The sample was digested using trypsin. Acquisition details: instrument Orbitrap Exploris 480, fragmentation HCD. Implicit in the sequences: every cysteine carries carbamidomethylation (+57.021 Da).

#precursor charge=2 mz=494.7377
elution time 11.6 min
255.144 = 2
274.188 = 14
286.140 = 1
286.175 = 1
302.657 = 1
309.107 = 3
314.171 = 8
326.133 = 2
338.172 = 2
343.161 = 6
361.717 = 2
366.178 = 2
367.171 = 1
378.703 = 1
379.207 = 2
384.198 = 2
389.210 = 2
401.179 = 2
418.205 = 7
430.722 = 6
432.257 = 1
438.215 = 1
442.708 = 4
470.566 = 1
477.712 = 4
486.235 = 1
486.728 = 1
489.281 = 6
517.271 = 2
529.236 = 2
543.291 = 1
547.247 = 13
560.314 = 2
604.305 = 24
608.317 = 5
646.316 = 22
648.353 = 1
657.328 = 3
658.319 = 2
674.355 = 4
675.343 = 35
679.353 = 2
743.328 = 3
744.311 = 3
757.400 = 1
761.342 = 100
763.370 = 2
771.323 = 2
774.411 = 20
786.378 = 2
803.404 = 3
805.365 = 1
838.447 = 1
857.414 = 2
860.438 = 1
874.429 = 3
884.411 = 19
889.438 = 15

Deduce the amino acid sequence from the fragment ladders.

Neutral precursor mass: 987.461 Da, from m/z 494.7377 at charge 2+.

Starting from water plus a proton (19.018), the y series reads from the C-terminus:
y? 418.205: +399.187 = a stretch that the mass alone does not identify
y? 547.247: +129.042 = E
y? 646.316: +99.069 = V
y? 761.342: +115.026 = D
y? 874.429: +113.087 = L/I
From the last y ion to the whole peptide (MH+): 114.04 = N

These singly charged ions give only part of the sequence: NLDVE<399.187>. L is written for L/I.

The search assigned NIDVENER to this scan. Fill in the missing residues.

399.187: NER, 399.187 by calculation
Peptide mass: 987.462 Da (calculated).

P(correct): 99%
Peaks accounted for: 761.34 -> y6, 646.32 -> y5, 547.25 -> y4, 418.21 -> y3, 343.16 -> b3, 744.31 -> y6-NH3, 874.43 -> y7, 743.33 -> y6-H2O, 401.18 -> y3-NH3, 326.13 -> b3-NH3, 529.24 -> y4-H2O